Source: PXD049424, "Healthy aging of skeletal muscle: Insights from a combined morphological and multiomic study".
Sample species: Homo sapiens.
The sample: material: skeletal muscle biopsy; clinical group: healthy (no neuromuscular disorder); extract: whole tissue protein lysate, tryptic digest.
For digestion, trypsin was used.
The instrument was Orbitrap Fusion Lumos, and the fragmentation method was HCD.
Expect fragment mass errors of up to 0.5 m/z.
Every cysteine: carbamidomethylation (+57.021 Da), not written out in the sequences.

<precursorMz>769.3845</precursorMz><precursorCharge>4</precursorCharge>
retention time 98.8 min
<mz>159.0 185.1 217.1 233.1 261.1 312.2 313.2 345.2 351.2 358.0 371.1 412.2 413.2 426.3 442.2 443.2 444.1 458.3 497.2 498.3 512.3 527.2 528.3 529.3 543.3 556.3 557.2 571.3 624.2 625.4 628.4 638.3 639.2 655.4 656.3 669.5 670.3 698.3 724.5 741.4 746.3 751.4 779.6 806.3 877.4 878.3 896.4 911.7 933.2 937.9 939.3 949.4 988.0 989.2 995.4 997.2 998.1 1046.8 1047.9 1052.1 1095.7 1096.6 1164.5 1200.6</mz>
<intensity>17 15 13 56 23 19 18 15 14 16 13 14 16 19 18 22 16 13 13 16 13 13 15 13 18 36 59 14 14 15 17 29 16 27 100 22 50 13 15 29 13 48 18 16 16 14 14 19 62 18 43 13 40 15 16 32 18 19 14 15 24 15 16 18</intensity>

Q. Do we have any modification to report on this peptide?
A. Nope.

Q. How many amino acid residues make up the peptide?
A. Peptide length = 26 residues.

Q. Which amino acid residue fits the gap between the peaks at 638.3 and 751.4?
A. The interval measures 113.1 and matches leucine or isoleucine (L/I), residue mass 113.1.

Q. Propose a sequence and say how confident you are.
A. LFQDMLHSIDWMDEIKAHLLSAEFGK
Estimated probability: 99%
Other contenders: none in contention

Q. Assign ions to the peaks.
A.
159.0 Imm-W
233.1 a2
261.1 b2
351.2 y3
443.2 b7++
543.3 b9++
638.3 y6
639.2 y6 M+1
751.4 y7
779.6 y14++
896.4 y23+++
937.9 b15++ or y16++
988.0 y25+++
995.4 y17++
1052.1 y18++
1095.7 y19++
1200.6 y11

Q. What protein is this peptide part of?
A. Spectrin beta chain, erythrocytic (SPTB, P11277), residues 533 to 558.

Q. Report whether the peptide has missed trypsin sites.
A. The missed-cleavage count is 1, with no cut after K16.

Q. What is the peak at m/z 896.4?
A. The m/z 896.4 peak is y23+++, meaning the last 23 residues (DMLHSIDWMDEIKAHLLSAEFGK), charge 3+.

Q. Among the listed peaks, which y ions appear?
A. y3, y6, y7, y11, y14, y17, y18, y19, y23 and y25.